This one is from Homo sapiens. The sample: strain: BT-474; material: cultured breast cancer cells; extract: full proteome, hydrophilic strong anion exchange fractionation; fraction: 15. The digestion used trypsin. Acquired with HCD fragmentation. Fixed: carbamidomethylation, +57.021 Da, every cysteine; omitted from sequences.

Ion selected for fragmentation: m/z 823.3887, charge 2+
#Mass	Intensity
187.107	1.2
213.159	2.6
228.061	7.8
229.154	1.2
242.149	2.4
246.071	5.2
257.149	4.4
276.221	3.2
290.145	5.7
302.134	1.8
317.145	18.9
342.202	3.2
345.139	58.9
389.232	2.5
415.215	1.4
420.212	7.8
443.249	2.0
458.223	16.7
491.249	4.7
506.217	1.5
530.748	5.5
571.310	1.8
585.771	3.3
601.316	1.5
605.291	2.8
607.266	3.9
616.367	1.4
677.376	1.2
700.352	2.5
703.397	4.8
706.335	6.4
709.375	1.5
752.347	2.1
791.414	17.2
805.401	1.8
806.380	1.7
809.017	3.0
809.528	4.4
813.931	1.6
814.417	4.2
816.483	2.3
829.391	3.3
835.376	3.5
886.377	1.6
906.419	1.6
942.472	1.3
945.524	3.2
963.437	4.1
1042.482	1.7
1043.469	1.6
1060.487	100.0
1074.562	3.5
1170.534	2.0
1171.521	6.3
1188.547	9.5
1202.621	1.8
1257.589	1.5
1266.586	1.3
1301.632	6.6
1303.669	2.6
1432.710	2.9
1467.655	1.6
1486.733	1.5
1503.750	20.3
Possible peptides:
* [+43.0058]-SDVLQPGAEVTTDDR	very high
Elemental formula: C66H108N20O29
Calculated monoisotopic mass: 1644.7591 Da
Mass error: +2.3 ppm
Matched intensity: 67%
Neutral mass: 1644.763 Da
Marked peaks: {"213.159": "internal-VL", "228.061": "b2-18", "242.149": "internal-LQ", "246.071": "b2", "290.145": "y2", "317.145": "a3", "345.139": "b3", "458.223": "b4", "506.217": "y4", "530.748": "y10^2", "585.771": "y11-18^2", "607.266": "y5", "706.335": "y6", "835.376": "y7", "906.419": "y8", "963.437": "y9", "1042.482": "y10-18", "1043.469": "y10-17", "1060.487": "y10", "1170.534": "y11-18", "1171.521": "y11-17", "1188.547": "y11", "1301.632": "y12"}